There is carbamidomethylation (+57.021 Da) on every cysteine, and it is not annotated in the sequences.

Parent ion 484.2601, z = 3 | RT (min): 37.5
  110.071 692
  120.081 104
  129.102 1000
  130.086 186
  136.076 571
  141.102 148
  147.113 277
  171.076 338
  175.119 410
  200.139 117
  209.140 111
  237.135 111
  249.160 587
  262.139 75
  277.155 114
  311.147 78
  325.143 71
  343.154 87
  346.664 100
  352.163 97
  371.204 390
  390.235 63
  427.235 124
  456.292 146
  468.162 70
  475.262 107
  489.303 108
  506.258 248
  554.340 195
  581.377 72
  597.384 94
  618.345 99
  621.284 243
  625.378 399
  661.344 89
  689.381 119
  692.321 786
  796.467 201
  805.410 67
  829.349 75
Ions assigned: 147.113 = y(1); 262.139 = y(2); 390.235 = y(3); 489.303 = y(4); 618.345 = y(5); 689.381 = y(6); 661.344 = b(6); 129.102 = y(1)-H2O; 130.086 = y(1)-NH3; 136.076 = immonium Y
Candidate: GYRLNGTAEVKDK
Match confidence: 99%
Alternatives: none
Mods: none
Elemental formula: C62H103N19O21
Backbone bonds with an ion: 7 of 12
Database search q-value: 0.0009
Organism: Dehalobacter restrictus
Observed mass: 1449.758 Da

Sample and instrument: Biological source: Dehalobacter restrictus. The peptides result from digestion with trypsin. Peptides were fragmented with HCD and the spectra were recorded on Orbitrap Exploris 480.